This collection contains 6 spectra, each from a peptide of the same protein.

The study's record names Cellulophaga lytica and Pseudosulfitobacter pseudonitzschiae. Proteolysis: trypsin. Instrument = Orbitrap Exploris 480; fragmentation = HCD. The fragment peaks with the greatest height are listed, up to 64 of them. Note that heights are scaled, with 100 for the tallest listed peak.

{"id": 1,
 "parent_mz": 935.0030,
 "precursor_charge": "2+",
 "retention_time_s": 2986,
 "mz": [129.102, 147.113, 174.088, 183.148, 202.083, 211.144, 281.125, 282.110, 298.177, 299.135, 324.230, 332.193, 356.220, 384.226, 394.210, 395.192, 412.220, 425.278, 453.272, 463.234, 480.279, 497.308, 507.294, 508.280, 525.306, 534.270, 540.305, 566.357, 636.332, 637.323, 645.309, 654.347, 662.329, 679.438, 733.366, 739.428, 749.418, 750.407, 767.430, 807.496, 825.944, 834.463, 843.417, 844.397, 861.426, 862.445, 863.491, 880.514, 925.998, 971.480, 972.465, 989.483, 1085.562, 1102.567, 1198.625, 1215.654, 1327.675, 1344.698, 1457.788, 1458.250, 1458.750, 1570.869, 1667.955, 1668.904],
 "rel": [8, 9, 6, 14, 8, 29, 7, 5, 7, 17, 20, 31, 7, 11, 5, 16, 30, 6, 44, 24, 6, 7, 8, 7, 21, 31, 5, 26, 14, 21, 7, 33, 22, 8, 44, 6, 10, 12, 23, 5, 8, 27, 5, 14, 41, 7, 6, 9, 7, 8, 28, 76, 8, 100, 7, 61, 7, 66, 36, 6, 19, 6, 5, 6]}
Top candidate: NSPLLEIIQQAQAMGQK
Confidence in the match: 99%
Peak annotations:
y1-H2O	129.102
y1	147.113
a2	174.088
PL-CO internal	183.148
b2	202.083
PL internal	211.144
b3-H2O	281.125
b3-NH3	282.110
SPL internal	298.177
b3	299.135
PLL internal	324.230
y3	332.193
LLE internal	356.220
a4	384.226
b4-H2O	394.210
b4-NH3	395.192
b4	412.220
PLLE internal	453.272
y4	463.234
a5	497.308
b5-H2O	507.294
b5-NH3	508.280
b5	525.306
y5	534.270
PLLEI internal	566.357
b6-H2O	636.332
b6-NH3	637.323
y6-NH3	645.309
b6	654.347
y6	662.329
PLLEII internal	679.438
y7	733.366
b7-H2O	749.418
b7-NH3	750.407
b7	767.430
y15-NH3²⁺	825.944
y15²⁺	834.463
y8-NH3	844.397
y8	861.426
b8-NH3	863.491
b8	880.514
prec-H2O²⁺	925.998
y9-NH3	972.465
y9	989.483
y10	1102.567
y11-NH3	1198.625
y11	1215.654
y12-NH3	1327.675
y12	1344.698
y13	1457.788
y14	1570.869

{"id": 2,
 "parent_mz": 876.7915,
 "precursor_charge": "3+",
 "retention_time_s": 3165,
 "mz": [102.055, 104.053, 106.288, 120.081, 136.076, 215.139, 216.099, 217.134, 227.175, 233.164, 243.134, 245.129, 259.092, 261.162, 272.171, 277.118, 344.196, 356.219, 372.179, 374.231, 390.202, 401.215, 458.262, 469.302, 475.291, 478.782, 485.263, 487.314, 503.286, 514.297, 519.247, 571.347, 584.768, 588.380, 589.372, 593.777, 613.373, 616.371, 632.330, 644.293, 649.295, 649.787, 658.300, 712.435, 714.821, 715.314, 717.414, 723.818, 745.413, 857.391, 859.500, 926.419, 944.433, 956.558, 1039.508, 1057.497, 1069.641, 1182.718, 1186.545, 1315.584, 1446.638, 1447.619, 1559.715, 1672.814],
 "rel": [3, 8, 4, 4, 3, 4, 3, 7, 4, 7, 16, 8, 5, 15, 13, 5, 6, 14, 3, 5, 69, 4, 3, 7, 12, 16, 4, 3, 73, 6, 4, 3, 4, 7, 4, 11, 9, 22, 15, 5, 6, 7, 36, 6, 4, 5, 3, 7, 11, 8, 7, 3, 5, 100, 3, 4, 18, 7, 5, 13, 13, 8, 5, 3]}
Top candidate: NTYQHGGVSLEEMIIPFVVLEPR
Confidence in the match: 99%
Peak annotations:
imm(E)	102.055
imm(M)	104.053
imm(F)	120.081
imm(Y)	136.076
LE-CO internal	215.139
b2	216.099
PF-CO internal	217.134
II internal	227.175
LE internal	243.134
PF internal	245.129
EE internal	259.092
y2	272.171
PFV internal	344.196
LEE internal	372.179
y3	401.215
y8²⁺	478.782
y4	514.297
b11-H2O²⁺	584.768
b11²⁺	593.777
y5	613.373
b12-H2O²⁺	649.295
b12-NH3²⁺	649.787
b12²⁺	658.300
y6	712.435
b13-H2O²⁺	714.821
b13-NH3²⁺	715.314
b13²⁺	723.818
b8	857.391
y7	859.500
b9-H2O	926.419
b9	944.433
y8	956.558
b10-H2O	1039.508
b10	1057.497
y9	1069.641
y10	1182.718
b11	1186.545
b12	1315.584
b13	1446.638
b14	1559.715
b15	1672.814

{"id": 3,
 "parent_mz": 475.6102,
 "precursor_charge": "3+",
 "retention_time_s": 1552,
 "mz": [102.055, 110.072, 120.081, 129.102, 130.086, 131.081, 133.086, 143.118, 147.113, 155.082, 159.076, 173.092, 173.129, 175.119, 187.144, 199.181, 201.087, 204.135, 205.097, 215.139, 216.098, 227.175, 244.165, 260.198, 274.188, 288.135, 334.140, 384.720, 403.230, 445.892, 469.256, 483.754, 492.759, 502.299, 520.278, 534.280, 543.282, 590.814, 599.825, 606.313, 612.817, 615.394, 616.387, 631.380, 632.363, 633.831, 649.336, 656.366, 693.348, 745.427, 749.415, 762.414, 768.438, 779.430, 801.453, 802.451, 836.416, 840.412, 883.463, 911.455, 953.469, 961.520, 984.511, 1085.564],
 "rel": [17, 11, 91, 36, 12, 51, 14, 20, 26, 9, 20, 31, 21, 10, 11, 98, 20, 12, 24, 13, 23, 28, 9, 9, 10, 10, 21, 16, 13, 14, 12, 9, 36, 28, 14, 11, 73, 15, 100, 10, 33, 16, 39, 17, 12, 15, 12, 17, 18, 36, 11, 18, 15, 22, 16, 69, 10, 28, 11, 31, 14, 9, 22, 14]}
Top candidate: LIITTDHGTINVK
Confidence in the match: 99%
Peak annotations:
imm(H)	110.072
y1-H2O	129.102
y1-NH3	130.086
y1	147.113
a2	199.181
b2	227.175
y7²⁺	384.720
y9-H2O²⁺	483.754
y9²⁺	492.759
y10-H2O²⁺	534.280
y10²⁺	543.282
y11-H2O²⁺	590.814
y11²⁺	599.825
y6	631.380
y12²⁺	656.366
y7	768.438
y8	883.463
y9	984.511
y10	1085.564
Looks chimeric with: SAGTFAQLMAKDGK, charge 3, m/z 475.58; its peaks: b2 159.076, y2 204.135, b3 216.098, y6 649.336, y7 762.414, y9 961.520

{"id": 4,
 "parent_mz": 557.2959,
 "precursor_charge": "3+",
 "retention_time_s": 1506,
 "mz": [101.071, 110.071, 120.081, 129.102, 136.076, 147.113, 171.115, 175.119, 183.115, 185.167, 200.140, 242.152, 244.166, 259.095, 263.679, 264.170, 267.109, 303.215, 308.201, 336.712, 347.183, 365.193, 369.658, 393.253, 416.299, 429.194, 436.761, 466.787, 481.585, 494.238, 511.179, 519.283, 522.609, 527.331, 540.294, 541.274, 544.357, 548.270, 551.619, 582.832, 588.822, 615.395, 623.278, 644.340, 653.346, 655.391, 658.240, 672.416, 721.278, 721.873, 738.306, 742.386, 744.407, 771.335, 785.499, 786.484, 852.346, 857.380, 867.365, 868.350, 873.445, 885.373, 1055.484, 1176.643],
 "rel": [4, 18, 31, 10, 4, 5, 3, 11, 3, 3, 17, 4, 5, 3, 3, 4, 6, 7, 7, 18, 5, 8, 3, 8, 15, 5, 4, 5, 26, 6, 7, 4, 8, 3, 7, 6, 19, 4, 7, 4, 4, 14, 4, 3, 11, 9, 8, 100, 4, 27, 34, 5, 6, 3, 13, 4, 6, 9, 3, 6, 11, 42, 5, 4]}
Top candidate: NLHEEDFLGAQLKR
Confidence in the match: 99%
Peak annotations:
imm(Q)	101.071
imm(H)	110.071
imm(F)	120.081
LG internal	171.115
y1	175.119
a2	200.140
QL internal	242.152
EE internal	259.095
y4-NH3²⁺	264.170
HE internal	267.109
y2	303.215
y5²⁺	308.201
y6²⁺	336.712
b3-H2O	347.183
b3	365.193
b6²⁺	369.658
y7²⁺	393.253
y3	416.299
y8²⁺	466.787
y12³⁺	481.585
b4	494.238
HEED internal	511.179
y13³⁺	519.283
y4-NH3	527.331
y4	544.357
prec-NH3³⁺	551.619
y10²⁺	588.822
y5	615.395
b5	623.278
y11-H2O²⁺	644.340
y11²⁺	653.346
y6-NH3	655.391
y6	672.416
b6-NH3	721.278
y12²⁺	721.873
b6	738.306
y7	785.499
a7	857.380
b7-H2O	867.365
b7-NH3	868.350
b7	885.373
b9	1055.484
y10	1176.643

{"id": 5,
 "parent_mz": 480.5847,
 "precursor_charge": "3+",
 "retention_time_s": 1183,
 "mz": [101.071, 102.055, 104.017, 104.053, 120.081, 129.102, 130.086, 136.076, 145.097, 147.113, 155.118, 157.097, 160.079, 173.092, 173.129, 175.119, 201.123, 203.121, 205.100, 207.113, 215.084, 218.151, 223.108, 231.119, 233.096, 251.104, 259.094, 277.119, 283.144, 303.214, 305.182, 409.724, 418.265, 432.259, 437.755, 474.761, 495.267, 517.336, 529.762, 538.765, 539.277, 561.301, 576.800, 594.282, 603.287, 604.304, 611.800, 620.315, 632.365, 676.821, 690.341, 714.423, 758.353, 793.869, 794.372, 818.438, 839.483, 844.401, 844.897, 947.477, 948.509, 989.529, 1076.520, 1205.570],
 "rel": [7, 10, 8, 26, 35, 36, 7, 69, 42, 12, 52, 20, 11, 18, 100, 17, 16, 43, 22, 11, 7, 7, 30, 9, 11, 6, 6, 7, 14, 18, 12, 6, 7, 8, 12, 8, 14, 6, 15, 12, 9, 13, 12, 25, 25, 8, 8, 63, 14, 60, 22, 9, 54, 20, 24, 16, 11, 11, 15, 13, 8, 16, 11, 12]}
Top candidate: SLSYDNKDVLSAK
Confidence in the match: 99%
Peak annotations:
y1-H2O	129.102
y1-NH3	130.086
imm(Y)	136.076
y1	147.113
a2	173.129
b2	201.123
y2	218.151
y3	305.182
y4	418.265
y8²⁺	437.755
y9²⁺	495.267
y5	517.336
y10²⁺	576.800
b11-NH3²⁺	603.287
b11²⁺	611.800
y11²⁺	620.315
y6	632.365
y9	989.529
b11-NH3	1205.570
Looks chimeric with: VMTAYFEEEKEEEKR, charge 4, m/z 480.23; its peaks: y1 175.119, y2 303.214, y3 432.259, y4 561.301, y5 690.341, y6 818.438, y7 947.477, y8 1076.520

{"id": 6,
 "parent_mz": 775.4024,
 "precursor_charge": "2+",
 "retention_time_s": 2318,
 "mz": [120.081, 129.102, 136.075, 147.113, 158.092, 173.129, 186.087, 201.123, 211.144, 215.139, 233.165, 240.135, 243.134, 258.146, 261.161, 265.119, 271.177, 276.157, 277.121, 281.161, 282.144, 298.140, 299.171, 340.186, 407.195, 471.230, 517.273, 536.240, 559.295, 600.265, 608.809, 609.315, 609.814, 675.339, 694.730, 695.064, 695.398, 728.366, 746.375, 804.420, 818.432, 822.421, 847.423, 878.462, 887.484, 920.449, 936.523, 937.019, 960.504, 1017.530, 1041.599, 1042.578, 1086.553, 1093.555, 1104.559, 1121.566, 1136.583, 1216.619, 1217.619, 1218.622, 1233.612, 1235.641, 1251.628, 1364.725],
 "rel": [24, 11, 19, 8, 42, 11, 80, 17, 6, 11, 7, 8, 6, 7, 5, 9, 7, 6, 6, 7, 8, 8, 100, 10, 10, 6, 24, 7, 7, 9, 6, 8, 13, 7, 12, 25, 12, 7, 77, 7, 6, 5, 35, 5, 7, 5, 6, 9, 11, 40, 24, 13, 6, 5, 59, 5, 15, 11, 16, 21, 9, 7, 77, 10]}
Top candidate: NAIFSGLTPLEMEK
Confidence in the match: 99%
Peak annotations:
imm(F)	120.081
y1-H2O	129.102
y1	147.113
a2	158.092
b2	186.087
PL internal	211.144
LT internal	215.139
IF-CO internal	233.165
LE internal	243.134
y2-H2O	258.146
IF internal	261.161
a3	271.177
y2	276.157
b3-H2O	281.161
b3-NH3	282.144
b3	299.171
PLE internal	340.186
y3	407.195
PLEM internal	471.230
y4	536.240
y6-H2O	728.366
y6	746.375
b8	804.420
y7	847.423
y8	960.504
y9	1017.530
y10-H2O	1086.553
y10	1104.559
y11-H2O	1233.612
y11	1251.628
y12	1364.725

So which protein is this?
Response regulator receiver protein (Celly_2971, F0RCQ6, Cellulophaga lytica).

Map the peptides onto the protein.
NAIFSGLTPLEMEK (273-286), NLHEEDFLGAQLKR (302-315), NSPLLEIIQQAQAMGQK (389-405), LIITTDHGTINVK (406-418), SLSYDNKDVLSAK (440-452), NTYQHGGVSLEEMIIPFVVLEPR (492-514).

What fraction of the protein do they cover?
94 of 514 amino acid residues (18%).